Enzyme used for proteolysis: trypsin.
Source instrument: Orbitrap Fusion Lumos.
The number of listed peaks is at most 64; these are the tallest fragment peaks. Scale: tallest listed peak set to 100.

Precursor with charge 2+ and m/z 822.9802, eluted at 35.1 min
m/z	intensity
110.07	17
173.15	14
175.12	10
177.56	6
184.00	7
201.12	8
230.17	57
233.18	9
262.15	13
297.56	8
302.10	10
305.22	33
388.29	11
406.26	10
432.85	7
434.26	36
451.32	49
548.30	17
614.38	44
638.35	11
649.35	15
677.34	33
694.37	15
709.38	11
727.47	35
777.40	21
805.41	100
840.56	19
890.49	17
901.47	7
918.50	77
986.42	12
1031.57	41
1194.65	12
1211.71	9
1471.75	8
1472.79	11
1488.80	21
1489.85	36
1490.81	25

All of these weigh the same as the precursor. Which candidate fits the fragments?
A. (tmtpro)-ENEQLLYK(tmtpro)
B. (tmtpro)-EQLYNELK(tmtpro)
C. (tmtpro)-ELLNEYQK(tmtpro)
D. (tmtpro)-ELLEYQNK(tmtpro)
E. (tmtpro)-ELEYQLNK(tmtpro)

A; (tmtpro)-ENEQLLYK(tmtpro). Matched fragment ions of the b and y series: 12 for A, 4 for B, 4 for C, 4 for D and 4 for E.

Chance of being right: 0.99
Fragment ions: whole tag = 305.22; a1 = 406.26; b1 = 434.26; y1 = 451.32; b2 = 548.30; y2 = 614.38; a3 = 649.35; b3 = 677.34; y3 = 727.47; b4 = 805.41; y4 = 840.56; a5 = 890.49; b5-NH3 = 901.47; b5 = 918.50; b6 = 1031.57; b7 = 1194.65; y7 = 1211.71